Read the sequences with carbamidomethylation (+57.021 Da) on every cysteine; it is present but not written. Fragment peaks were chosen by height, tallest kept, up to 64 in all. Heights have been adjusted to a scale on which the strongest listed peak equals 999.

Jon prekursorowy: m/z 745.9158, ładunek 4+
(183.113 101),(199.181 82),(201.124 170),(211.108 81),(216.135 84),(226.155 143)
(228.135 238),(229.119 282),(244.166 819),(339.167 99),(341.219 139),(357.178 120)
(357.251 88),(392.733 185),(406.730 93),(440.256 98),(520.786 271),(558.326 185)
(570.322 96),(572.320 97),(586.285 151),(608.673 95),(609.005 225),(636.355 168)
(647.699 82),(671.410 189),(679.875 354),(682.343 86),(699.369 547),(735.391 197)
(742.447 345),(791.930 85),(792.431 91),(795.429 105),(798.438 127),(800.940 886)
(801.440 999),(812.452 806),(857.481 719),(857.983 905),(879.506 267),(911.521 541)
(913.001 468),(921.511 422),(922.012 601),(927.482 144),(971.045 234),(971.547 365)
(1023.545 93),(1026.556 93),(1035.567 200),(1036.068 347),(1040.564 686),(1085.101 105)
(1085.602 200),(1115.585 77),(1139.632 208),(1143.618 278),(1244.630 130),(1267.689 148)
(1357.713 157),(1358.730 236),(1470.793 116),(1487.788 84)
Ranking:
#1 LDDKNLLVEVQLLESKTYHALSNLPK (0.99)
Precursor mass error: +2.0 ppm
From protein: 26S proteasome non-ATPase regulatory subunit 11 (Rpn6, Q7KLV9)
Protein positions: 160-185
Protein's organism: Drosophila melanogaster
Residues the ladder does not order: L1-D2, D3-N5, T17-Y18, S22-N23, P25-K26
Fragment annotation: 244.166 -> y2+, 357.251 -> y3+, 558.326 -> y5+, 671.410 -> y6+, 742.447 -> y7+, 879.506 -> y8+, 440.256 -> y8++, 1143.618 -> y10+, 636.355 -> y11++, 679.875 -> y12++, 1487.788 -> y13+, 800.940 -> y14++, 857.481 -> y15++, 921.511 -> y16++, 971.045 -> y17++, 647.699 -> y17+++, 1035.567 -> y18++, 1085.101 -> y19++, 229.119 -> b2+, 586.285 -> b5+, 699.369 -> b6+, 812.452 -> b7+, 406.730 -> b7++, 911.521 -> b8+, 1040.564 -> b9+, 520.786 -> b9++, 1139.632 -> b10+, 570.322 -> b10++, 1267.689 -> b11+, 226.155 -> y2-H2O+, 735.391 -> y13-H2O++, 791.930 -> y14-H2O++, 792.431 -> y14-NH3++, 913.001 -> y16-NH3++, 1026.556 -> y18-H2O++, 211.108 -> b2-H2O+, 682.343 -> b6-NH3+, 795.429 -> b7-NH3+, 1023.545 -> b9-NH3+, 201.124 -> a2+, 216.135 -> internal-SK, 228.135 -> internal-NL, 339.167 -> internal-EVQ-H2O, 341.219 -> internal-NLL, 357.178 -> internal-EVQ, 801.440 -> y14++ M+1, 857.983 -> y15++ M+1, 922.012 -> y16++ M+1, 971.547 -> y17++ M+1, 1036.068 -> y18++ M+1, 1085.602 -> y19++ M+1

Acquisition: The biological source of the sample is Drosophila melanogaster. The sample: material: ovary; genotype: transgenic Zucchini-TurboID; treatment: bait: Zucchini-TurboID; extract: streptavidin-enriched biotinylated peptides. Proteolysis: trypsin. Data were collected with HCD fragmentation on Orbitrap Eclipse.